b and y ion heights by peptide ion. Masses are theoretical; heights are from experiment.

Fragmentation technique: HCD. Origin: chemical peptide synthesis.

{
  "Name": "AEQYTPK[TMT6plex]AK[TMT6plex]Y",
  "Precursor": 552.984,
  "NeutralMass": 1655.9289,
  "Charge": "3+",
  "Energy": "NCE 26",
  "peak_list": [[182.081, 3.0, "y(1)+"], [201.087, 11.0, "b(2)+"], [329.146, 10.0, "b(3)+"], [484.321, 3.0, "y(4)++"], [492.209, 3.0, "b(4)+"], [532.847, 100.0, "y(5)++"], [539.339, 4.0, "y(2)+"], [583.371, 46.0, "y(6)++"], [593.257, 6.0, "b(5)+"], [610.376, 3.0, "y(3)+"], [664.903, 61.0, "y(7)++"], [728.932, 33.0, "y(8)++"]]
}

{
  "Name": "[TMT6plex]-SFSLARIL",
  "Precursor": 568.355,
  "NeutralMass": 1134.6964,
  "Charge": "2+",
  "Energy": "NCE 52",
  "peak_list": [[132.102, 5.0, "y(1)+"], [245.186, 6.0, "y(2)+"], [317.202, 43.0, "b(1)+"], [401.287, 4.0, "y(3)+"], [446.266, 7.0, "b(6)++"], [464.271, 46.0, "b(2)+"], [472.324, 5.0, "y(4)+"], [551.303, 100.0, "b(3)+"], [585.408, 2.0, "y(5)+"], [664.387, 28.0, "b(4)+"], [672.440, 3.0, "y(6)+"], [735.424, 10.0, "b(5)+"], [819.509, 2.0, "y(7)+"]]
}

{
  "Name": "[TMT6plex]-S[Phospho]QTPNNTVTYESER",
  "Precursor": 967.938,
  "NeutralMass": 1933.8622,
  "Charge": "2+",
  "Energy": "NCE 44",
  "peak_list": [[175.119, 100.0, "y(1)+"], [304.162, 12.0, "y(2)+"], [391.194, 52.0, "y(3)+"], [397.169, 15.0, "b(1)+"], [520.236, 15.0, "y(4)+"], [626.275, 3.0, "b(3)+"], [683.299, 18.0, "y(5)+"], [784.347, 22.0, "y(6)+"], [883.416, 14.0, "y(7)+"], [984.463, 10.0, "y(8)+"], [1098.506, 7.0, "y(9)+"], [1212.549, 6.0, "y(10)+"], [1309.602, 19.0, "y(11)+"]]
}

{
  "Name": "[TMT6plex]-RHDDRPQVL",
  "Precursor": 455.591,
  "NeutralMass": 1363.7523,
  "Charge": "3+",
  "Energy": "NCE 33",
  "peak_list": [[132.102, 37.8, "y(1)+"], [193.639, 24.3, "b(1)++"], [231.170, 10.8, "y(2)+"], [262.169, 29.7, "b(2)++"], [319.682, 93.3, "b(3)++"], [377.196, 68.9, "b(4)++"], [386.271, 28.4, "b(1)+"], [455.246, 100.0, "b(5)++"], [490.251, 14.9, "y(8)++"], [503.773, 41.9, "b(6)++"], [567.802, 12.2, "b(7)++"], [612.383, 29.7, "y(5)+"], [727.410, 52.7, "y(6)+"], [979.496, 16.2, "y(8)+"]]
}

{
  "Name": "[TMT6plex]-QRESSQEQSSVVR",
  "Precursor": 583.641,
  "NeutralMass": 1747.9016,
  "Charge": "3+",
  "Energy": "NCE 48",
  "peak_list": [[175.119, 100.0, "y(1)+"], [257.669, 11.0, "b(2)++"], [274.187, 15.0, "y(2)+"], [322.190, 4.0, "b(3)++"], [358.229, 20.0, "b(1)+"], [365.706, 5.0, "b(4)++"], [373.256, 10.0, "y(3)+"], [409.222, 9.0, "b(5)++"], [460.288, 16.0, "y(4)+"], [473.251, 21.0, "b(6)++"], [537.773, 36.0, "b(7)++"], [547.320, 30.0, "y(5)+"], [601.802, 33.0, "b(8)++"], [645.318, 15.0, "b(9)++"], [675.378, 22.0, "y(6)+"], [688.834, 4.0, "b(10)++"], [787.902, 3.0, "b(12)++"], [804.421, 13.0, "y(7)+"], [817.437, 5.0, "b(5)+"], [932.480, 3.0, "y(8)+"], [945.495, 3.0, "b(6)+"], [1019.512, 4.0, "y(9)+"], [1074.538, 5.0, "b(7)+"], [1106.544, 4.0, "y(10)+"], [1235.586, 3.0, "y(11)+"]]
}

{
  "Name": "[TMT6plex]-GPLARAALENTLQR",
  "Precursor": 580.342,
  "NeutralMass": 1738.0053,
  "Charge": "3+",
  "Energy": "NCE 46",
  "peak_list": [[175.119, 100.0, "y(1)+"], [287.192, 34.0, "b(1)+"], [303.178, 10.0, "y(2)+"], [362.737, 10.0, "b(5)++"], [384.244, 7.0, "b(2)+"], [398.256, 2.0, "b(6)++"], [416.262, 5.0, "y(3)+"], [433.774, 13.0, "b(7)++"], [490.316, 10.0, "b(8)++"], [497.328, 36.0, "b(3)+"], [517.309, 6.0, "y(4)+"], [554.837, 32.0, "b(9)++"], [568.366, 18.0, "b(4)+"], [611.859, 28.0, "b(10)++"], [631.352, 16.0, "y(5)+"], [662.383, 7.0, "b(11)++"], [760.395, 12.0, "y(6)+"], [873.479, 9.0, "y(7)+"], [944.516, 7.0, "y(8)+"], [1015.553, 8.0, "y(9)+"]]
}

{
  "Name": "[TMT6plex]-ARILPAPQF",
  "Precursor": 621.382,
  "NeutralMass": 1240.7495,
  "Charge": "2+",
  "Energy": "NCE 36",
  "peak_list": [[166.086, 10.0, "y(1)+"], [294.145, 15.0, "y(2)+"], [301.207, 3.0, "b(1)+"], [342.242, 31.0, "b(4)++"], [390.768, 40.0, "b(5)++"], [391.198, 80.0, "y(3)+"], [426.287, 71.0, "b(6)++"], [457.308, 17.0, "b(2)+"], [462.235, 5.0, "y(4)+"], [474.813, 69.0, "b(7)++"], [538.843, 81.0, "b(8)++"], [559.287, 9.0, "y(5)+"], [570.393, 10.0, "b(3)+"], [672.372, 2.0, "y(6)+"], [683.477, 35.0, "b(4)+"], [780.529, 11.0, "b(5)+"], [851.566, 100.0, "b(6)+"], [941.557, 2.0, "y(8)+"], [948.619, 1.0, "b(7)+"], [1076.678, 4.0, "b(8)+"]]
}

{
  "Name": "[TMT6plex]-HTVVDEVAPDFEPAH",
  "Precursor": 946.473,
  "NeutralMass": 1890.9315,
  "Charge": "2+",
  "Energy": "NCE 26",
  "peak_list": [[156.077, 43.0, "y(1)+"], [227.114, 4.0, "y(2)+"], [324.167, 100.0, "y(3)+"], [367.229, 11.0, "b(1)+"], [453.209, 7.0, "y(4)+"], [468.277, 6.0, "b(2)+"], [505.279, 5.0, "b(7)++"], [540.798, 4.0, "b(8)++"], [567.345, 9.0, "b(3)+"], [600.278, 14.0, "y(5)+"], [646.838, 3.0, "b(10)++"], [666.414, 10.0, "b(4)+"], [715.305, 2.0, "y(6)+"], [720.372, 2.0, "b(11)++"], [781.441, 20.0, "b(5)+"], [784.893, 8.0, "b(12)++"], [812.357, 27.0, "y(7)+"], [833.420, 3.0, "b(13)++"], [868.938, 6.0, "b(14)++"], [883.394, 11.0, "y(8)+"], [910.483, 14.0, "b(6)+"], [982.463, 3.0, "y(9)+"], [1009.552, 24.0, "b(7)+"], [1080.589, 49.0, "b(8)+"], [1111.505, 5.0, "y(10)+"], [1226.532, 4.0, "y(11)+"], [1292.668, 13.0, "b(10)+"], [1325.601, 4.0, "y(12)+"], [1424.669, 2.0, "y(13)+"], [1439.737, 5.0, "b(11)+"], [1525.717, 3.0, "y(14)+"], [1568.779, 27.0, "b(12)+"], [1736.869, 7.0, "b(14)+"]]
}

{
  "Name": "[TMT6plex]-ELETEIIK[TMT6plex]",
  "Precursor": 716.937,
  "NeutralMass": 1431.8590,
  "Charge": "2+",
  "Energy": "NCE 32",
  "peak_list": [[359.213, 89.0, "b(1)+"], [376.276, 100.0, "y(1)+"], [472.297, 41.0, "b(2)+"], [489.360, 57.0, "y(2)+"], [601.339, 67.0, "b(3)+"], [602.444, 42.0, "y(3)+"], [702.387, 28.0, "b(4)+"], [731.486, 26.0, "y(4)+"], [831.430, 87.0, "b(5)+"], [944.514, 75.0, "b(6)+"], [961.577, 37.0, "y(6)+"], [1057.598, 47.0, "b(7)+"], [1074.661, 46.0, "y(7)+"]]
}